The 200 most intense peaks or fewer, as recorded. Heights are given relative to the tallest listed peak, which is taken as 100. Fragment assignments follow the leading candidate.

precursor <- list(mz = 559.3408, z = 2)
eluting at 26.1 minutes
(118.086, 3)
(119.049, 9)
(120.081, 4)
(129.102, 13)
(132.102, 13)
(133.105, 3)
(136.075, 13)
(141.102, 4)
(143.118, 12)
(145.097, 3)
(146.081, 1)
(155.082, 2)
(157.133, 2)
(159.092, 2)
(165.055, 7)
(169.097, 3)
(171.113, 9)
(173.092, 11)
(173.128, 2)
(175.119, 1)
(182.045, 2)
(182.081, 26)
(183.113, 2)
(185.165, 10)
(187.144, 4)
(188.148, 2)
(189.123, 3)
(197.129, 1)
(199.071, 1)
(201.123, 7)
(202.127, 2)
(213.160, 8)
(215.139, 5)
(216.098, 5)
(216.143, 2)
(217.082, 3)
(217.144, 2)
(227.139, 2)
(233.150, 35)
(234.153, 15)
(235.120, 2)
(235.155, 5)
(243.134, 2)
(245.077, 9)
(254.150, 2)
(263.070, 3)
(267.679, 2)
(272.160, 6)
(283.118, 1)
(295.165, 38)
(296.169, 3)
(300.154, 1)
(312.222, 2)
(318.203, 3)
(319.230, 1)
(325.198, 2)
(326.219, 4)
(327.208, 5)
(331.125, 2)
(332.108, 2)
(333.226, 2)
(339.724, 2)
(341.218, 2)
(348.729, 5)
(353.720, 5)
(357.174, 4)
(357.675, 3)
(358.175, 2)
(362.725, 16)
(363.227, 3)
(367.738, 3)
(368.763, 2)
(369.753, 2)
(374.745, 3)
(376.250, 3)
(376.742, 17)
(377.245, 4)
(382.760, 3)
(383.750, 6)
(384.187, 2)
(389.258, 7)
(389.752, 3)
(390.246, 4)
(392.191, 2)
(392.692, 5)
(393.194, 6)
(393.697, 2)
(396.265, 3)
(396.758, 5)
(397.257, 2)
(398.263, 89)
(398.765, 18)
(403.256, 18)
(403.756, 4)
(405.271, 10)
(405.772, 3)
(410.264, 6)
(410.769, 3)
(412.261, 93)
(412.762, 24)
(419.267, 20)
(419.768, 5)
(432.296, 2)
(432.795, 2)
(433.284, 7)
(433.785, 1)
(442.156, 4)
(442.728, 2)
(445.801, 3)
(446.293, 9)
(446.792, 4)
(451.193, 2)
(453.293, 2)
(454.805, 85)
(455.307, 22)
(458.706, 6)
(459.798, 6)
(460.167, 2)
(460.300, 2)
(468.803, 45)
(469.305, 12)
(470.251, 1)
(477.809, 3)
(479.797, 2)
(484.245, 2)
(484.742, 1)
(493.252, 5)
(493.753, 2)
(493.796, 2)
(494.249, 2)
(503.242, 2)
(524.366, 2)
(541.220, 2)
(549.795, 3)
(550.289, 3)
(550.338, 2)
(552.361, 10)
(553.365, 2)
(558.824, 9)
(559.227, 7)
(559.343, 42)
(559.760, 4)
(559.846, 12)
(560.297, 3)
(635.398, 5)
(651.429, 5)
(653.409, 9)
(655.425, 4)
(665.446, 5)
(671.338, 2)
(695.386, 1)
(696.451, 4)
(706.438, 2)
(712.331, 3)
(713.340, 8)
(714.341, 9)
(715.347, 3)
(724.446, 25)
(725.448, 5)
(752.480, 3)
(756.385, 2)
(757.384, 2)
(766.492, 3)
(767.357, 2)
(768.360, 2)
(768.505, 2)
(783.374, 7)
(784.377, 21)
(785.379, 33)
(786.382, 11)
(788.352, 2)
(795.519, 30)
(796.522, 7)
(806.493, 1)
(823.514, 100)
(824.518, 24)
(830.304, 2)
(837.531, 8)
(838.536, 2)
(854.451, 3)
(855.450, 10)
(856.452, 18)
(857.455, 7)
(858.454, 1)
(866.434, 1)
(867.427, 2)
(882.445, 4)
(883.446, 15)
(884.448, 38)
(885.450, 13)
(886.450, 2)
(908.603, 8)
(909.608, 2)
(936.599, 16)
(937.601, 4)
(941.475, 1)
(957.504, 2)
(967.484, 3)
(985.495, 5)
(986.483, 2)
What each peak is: 182.081 y1 +Y | 295.165 y2 +I | 169.097 b2 +AP | 325.198 b3 +R | 453.293 b4 +K | 552.361 b5 +V | 653.409 b6 +T | 327.208 b6 2+ | 724.446 b7 +A | 362.725 b7 2+ | 823.514 b8 +V | 412.261 b8 2+ | 936.599 b9 +I | 468.803 b9 2+ | 267.679 b5-H2O 2+ | 635.398 b6-H2O | 318.203 b6-H2O 2+ | 706.438 b7-H2O | 353.720 b7-H2O 2+ | 806.493 b8-NH3 | 403.256 b8-H2O 2+ | 459.798 b9-H2O 2+ | 141.102 a2 | 524.366 a5 | 696.451 a7 | 795.519 a8 | 908.603 a9 | 550.338 prec-H2O 2+ | 559.343 prec 2+ | 254.150 int VTA-H2O | 272.160 int VTA | 136.075 immonium Y | 296.169 y2 13C | 363.227 b7 2+ 13C | 403.756 b8-H2O 2+ 13C | 412.762 b8 2+ 13C | 460.300 b9-H2O 2+ 13C | 469.305 b9 2+ 13C | 553.365 b5 13C | 559.846 prec 2+ 13C | 725.448 b7 13C | 796.522 a8 13C | 824.518 b8 13C | 909.608 a9 13C | 937.601 b9 13C
Best candidate: APRKVTAVIY, 99%
Calculated mass: 1116.6655 Da
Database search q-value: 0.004
Organism: Homo sapiens
Order not shown by the fragments: A1-P2

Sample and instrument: Species: Homo sapiens. Recorded for this sample: strain: LP-1; material: cell line MHC class I immunopeptides; extract: 35% acetonitrile C18 elution. No protease was used to prepare these peptides. Run on Q Exactive, fragmented with HCD.